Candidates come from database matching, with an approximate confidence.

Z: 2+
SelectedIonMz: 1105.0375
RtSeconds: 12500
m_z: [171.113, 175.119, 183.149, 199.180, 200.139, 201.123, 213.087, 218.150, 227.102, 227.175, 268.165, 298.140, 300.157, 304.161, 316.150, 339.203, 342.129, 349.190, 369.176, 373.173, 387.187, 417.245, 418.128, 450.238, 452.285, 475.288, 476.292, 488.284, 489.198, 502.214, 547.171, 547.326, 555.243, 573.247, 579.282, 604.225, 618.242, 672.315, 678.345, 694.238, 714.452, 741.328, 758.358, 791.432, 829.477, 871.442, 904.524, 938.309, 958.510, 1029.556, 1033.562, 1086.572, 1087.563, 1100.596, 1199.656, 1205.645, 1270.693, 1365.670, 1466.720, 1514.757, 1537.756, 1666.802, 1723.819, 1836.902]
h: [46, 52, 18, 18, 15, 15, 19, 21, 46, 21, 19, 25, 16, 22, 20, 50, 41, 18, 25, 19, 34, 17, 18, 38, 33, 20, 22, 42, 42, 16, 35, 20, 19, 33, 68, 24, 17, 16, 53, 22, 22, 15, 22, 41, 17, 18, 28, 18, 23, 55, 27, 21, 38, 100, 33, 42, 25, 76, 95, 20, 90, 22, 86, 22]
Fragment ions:
ion	m/z
y2+ +AK	218.15
y3+ +M	349.19
y4+ +T	450.24
y5+ +E	579.28
y6+ +V	678.35
y7+ +L	791.43
y8+ +L	904.52
y9+ +E	1033.56
y11+ +TA	1205.65
y12+ +C(+57.02)	1365.67
y13+ +T	1466.72
y14+ +A	1537.76
y15+ +E	1666.80
y16+ +G	1723.82
y17+ +L	1836.90
b2+ +AV	171.11
b4+ +N(+0.98)S	373.17
b7+ +LGE	672.32
y2-H2O+	200.14
y2-NH3+	201.12
y10-NH3+	1087.56
int LL-CO	199.18
int LL	227.18
int N(+0.98)SL-H2O	298.14
int LGE	300.16
int N(+0.98)SL	316.15
int SLGE	387.19
Ranked matches:
#1 AVN(+0.98)SLGEATC(+57.02)TAELLVETMAK 0.98
Molecular formula: C92H157N23O35S2 | Precursor error: -2.2 ppm | Backbone bonds with an ion: 16 of 20 | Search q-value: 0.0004 | Protein's organism: Taeniopygia guttata | Observed mass: 2208.060 Da

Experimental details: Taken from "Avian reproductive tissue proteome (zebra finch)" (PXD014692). The biological material was derived from Taeniopygia guttata. Gonads dounced in RIPA buffer, 150 µg protein run on NuPAGE gel, 4 molecular-weight fractions per sample, in-gel trypsin digestion, StageTip desalting; EASY-nLC 1200 C18 215-min gradient, Q Exactive HF Top20 DDA, MaxQuant LFQ. Sample details: run type: fraction series; extract: RIPA buffer protein extract, SDS-PAGE in-gel tryptic digest. The proteins underwent trypsin digestion. Peptide fragmentation: HCD.